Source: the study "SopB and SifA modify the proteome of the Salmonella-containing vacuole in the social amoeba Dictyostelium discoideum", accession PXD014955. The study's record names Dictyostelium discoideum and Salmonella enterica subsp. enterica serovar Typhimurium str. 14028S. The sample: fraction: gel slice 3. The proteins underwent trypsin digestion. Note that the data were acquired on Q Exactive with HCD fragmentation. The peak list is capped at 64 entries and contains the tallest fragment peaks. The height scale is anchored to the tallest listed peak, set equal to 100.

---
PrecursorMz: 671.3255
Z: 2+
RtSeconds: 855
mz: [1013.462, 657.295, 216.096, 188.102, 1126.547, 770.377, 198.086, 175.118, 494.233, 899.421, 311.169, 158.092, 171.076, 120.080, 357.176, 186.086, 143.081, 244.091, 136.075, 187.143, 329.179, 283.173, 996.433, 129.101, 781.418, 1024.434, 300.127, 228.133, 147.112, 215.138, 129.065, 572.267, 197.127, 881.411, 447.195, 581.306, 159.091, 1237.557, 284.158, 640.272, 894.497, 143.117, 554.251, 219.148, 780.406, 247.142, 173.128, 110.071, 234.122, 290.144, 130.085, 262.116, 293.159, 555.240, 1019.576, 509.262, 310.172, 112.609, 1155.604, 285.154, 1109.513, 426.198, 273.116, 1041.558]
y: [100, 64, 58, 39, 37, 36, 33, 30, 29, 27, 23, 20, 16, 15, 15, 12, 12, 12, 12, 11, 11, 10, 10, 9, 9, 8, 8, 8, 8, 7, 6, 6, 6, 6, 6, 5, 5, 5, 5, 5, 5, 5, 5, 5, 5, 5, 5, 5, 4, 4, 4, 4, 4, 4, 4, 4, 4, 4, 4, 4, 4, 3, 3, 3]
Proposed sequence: NTINEIYGFDR
P(correct): 0.99
Modified residues: none; Precursor mass error: +0.3 ppm; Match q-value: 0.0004; Protein match: DUF4460 domain-containing protein (DDB_G0277327, Q86K67); Position in protein: 1074-1084; Protein's organism: Dictyostelium discoideum; Order not fixed by the main ion series: N1-T2, G8-F9
Fragment matches:
- immonium F, 120.080
- immonium Y, 136.075
- y1-NH3, 158.092
- y1, 175.118
- internal TI-CO, 187.143
- a2, 188.102
- internal TI-H2O, 197.127
- b2-H2O, 198.086
- internal TI, 215.138
- b2, 216.096
- internal IN, 228.133
- internal NE, 244.091
- y2-NH3, 273.116
- y2, 290.144
- b3-H2O, 311.169
- b3, 329.179
- internal INE, 357.176
- b4-NH3, 426.198
- y4, 494.233
- b5-H2O, 554.251
- b5-NH3, 555.240
- b5, 572.267
- y5-NH3, 640.272
- y5, 657.295
- y6, 770.377
- y7-H2O, 881.411
- y7, 899.421
- y8-NH3, 996.433
- y8, 1013.462
- y9-NH3, 1109.513
- y9, 1126.547